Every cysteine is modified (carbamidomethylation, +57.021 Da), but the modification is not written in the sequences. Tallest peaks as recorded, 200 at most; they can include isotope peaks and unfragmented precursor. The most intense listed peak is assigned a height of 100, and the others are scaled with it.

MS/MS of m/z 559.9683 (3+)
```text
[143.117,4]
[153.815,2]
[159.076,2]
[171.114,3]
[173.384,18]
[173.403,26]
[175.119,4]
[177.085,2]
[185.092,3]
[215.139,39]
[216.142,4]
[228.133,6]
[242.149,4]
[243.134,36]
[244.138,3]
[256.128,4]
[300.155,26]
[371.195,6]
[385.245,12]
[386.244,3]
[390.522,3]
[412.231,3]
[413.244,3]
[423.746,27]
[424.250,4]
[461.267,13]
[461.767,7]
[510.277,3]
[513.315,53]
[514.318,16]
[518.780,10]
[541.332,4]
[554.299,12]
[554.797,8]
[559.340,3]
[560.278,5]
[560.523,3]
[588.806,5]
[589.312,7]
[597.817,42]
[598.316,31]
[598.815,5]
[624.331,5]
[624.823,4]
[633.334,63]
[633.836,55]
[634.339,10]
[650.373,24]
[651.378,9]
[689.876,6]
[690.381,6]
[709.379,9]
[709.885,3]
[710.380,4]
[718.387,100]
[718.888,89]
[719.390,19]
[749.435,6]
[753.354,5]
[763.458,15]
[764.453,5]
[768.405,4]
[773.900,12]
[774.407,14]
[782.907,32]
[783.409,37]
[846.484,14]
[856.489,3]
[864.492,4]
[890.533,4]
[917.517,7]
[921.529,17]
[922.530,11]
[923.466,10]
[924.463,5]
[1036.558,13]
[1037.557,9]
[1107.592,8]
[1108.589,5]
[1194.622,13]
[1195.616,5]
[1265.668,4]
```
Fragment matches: {"175.12": "y1", "513.32": "y4", "650.37": "y5", "763.46": "y6", "921.53": "y8", "461.27": "y8 2+", "1036.56": "y9", "518.78": "y9 2+", "1107.59": "y10", "554.30": "y10 2+", "1194.62": "y11", "597.82": "y11 2+", "1265.67": "y12", "633.33": "y12 2+", "689.88": "y13 2+", "718.39": "y14 2+", "782.91": "y15 2+", "243.13": "b2", "300.16": "b3", "413.24": "b4", "588.81": "y11-H2O 2+", "624.82": "y12-NH3 2+", "709.38": "y14-H2O 2+", "773.90": "y15-H2O 2+", "624.33": "b7-H2O", "215.14": "a2", "385.25": "a4", "143.12": "int GL-CO", "159.08": "int AS", "171.11": "int GL", "242.15": "int LQ", "371.20": "int EGLA", "216.14": "a2 M+1", "244.14": "b2 M+1", "386.24": "a4 M+1", "461.77": "y8 2+ M+1", "514.32": "y4 M+1", "554.80": "y10 2+ M+1", "589.31": "y11-H2O 2+ M+1", "598.32": "y11 2+ M+1", "598.82": "y11 2+ M+2", "633.84": "y12 2+ M+1", "634.34": "y12 2+ M+2", "651.38": "y5 M+1", "690.38": "y13 2+ M+1", "709.89": "y14-H2O 2+ M+1", "710.38": "y14-H2O 2+ M+2", "718.89": "y14 2+ M+1", "719.39": "y14 2+ M+2", "774.41": "y15-H2O 2+ M+1", "783.41": "y15 2+ M+1", "922.53": "y8 M+1", "1037.56": "y9 M+1", "1108.59": "y10 M+1", "1195.62": "y11 M+1"}
Top hit: IEGLASADGTLHPLQR (0.99)
Modified residues: none | Error: -0.9 ppm | Backbone bonds with an ion: 12 of 15 | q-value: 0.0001 | Specificity: one end was not made by the enzyme

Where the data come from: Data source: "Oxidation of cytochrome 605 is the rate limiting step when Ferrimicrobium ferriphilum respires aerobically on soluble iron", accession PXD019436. The sample was taken from Ferrimicrobium acidiphilum DSM 19497. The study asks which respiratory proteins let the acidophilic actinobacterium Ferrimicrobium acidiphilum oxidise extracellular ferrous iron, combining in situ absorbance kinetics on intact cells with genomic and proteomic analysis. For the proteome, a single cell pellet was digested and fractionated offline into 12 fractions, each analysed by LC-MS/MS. Proteolysis was carried out with trypsin. Data were collected with HCD fragmentation on Orbitrap Fusion.